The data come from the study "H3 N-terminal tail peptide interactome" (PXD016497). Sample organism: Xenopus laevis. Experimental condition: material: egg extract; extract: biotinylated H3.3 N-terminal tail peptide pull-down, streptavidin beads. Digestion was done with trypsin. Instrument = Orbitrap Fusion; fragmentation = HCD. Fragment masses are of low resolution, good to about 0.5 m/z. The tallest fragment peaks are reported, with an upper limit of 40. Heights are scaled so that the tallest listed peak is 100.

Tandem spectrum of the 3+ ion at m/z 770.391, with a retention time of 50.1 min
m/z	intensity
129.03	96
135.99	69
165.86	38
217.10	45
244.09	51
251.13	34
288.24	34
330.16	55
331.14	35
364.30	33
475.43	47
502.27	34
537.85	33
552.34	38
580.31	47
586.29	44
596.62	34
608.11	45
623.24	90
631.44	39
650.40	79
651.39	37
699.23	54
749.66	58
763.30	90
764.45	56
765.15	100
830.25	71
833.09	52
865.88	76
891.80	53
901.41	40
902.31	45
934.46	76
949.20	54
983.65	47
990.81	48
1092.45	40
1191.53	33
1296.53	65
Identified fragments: 288.24 y(2) | 650.40 y(5) | 763.30 y(6) | 608.11 y(10) 2+ | 865.88 y(15) 2+ | 934.46 y(16) 2+ | 623.24 y(16) 3+ | 990.81 y(17) 2+ | 217.10 b(2) | 330.16 b(3) | 580.31 b(5) | 1296.53 b(12) | 830.25 y(14) 2+ or b(15) 2+ | 764.45 y(6) isotope
Interpretation: SEILHANSELSDIHIQSM[Oxidation]LR
Match confidence: confident
Could also be: none in contention
PTMs: oxidation on M18
Share of listed intensity explained: 41%
Bond coverage: 9 of 19
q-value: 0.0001
Protein match: acetyl-CoA carboxylase (LOC108715603, A0A1L8HZX3)
Observed mass: 2308.151 Da